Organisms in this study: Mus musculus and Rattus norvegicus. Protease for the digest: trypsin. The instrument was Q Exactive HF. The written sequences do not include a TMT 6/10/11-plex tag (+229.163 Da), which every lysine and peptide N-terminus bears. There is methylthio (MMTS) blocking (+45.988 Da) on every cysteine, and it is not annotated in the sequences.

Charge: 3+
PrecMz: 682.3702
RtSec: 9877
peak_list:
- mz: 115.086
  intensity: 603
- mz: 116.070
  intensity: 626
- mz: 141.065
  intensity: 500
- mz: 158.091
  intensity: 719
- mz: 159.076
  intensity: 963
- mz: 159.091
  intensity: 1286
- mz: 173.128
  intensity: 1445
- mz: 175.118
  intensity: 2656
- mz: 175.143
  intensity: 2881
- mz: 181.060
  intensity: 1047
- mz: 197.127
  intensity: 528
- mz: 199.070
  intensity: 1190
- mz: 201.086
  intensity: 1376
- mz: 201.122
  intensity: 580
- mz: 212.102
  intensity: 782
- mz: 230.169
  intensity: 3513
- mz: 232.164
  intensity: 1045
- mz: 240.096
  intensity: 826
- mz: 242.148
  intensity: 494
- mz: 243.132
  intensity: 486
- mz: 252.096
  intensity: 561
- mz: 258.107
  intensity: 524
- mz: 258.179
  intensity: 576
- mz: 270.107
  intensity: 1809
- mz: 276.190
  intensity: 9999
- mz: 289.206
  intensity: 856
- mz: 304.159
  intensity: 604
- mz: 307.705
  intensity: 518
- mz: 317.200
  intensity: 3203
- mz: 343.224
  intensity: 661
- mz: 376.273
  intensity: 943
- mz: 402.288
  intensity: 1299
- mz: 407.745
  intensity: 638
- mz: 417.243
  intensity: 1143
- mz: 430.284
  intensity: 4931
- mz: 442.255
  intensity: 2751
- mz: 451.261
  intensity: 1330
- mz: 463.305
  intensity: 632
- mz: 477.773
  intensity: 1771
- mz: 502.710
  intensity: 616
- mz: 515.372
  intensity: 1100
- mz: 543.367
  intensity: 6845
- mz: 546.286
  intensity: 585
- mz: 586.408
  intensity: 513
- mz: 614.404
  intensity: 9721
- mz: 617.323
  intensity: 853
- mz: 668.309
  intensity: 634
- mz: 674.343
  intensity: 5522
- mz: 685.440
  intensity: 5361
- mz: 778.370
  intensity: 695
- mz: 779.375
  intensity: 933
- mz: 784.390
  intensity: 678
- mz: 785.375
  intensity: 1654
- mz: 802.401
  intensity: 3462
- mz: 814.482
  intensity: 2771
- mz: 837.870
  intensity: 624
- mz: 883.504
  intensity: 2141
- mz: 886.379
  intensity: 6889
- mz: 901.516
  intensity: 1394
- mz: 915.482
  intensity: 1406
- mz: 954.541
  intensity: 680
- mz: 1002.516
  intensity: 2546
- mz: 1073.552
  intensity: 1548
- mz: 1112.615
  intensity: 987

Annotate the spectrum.
175.118 -> y1 +R; 304.159 -> y2 +E; 417.243 -> y3 +L; 546.286 -> y4 +E; 617.323 -> y5 +A; 674.343 -> y6 +G; 802.401 -> y7 +Q; 915.482 -> y8 +L; 1002.516 -> y9 +S; 1073.552 -> y10 +A; 317.200 -> b1 +S; 430.284 -> b2 +L; 543.367 -> b3 +L; 614.404 -> b4 +A; 685.440 -> b5 +A; 814.482 -> b6 +E; 901.516 -> b7 +S; 158.091 -> y1-NH3; 784.390 -> y7-H2O; 785.375 -> y7-NH3; 883.504 -> b7-H2O; 954.541 -> b8-H2O; 1112.615 -> b10-H2O; 289.206 -> a1; 402.288 -> a2; 515.372 -> a3; 586.408 -> a4; 141.065 -> int. SA-H2O; 159.076 -> int. SA; 173.128 -> int. SL-CO; 201.086 -> int. AE; 201.122 -> int. SL; 240.096 -> int. GAE-H2O; 242.148 -> int. LQ; 243.132 -> int. EL; 258.107 -> int. GAE; 230.169 -> cleaved tag

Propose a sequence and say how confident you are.
SLLAAESAASLQGAELER, probability 99%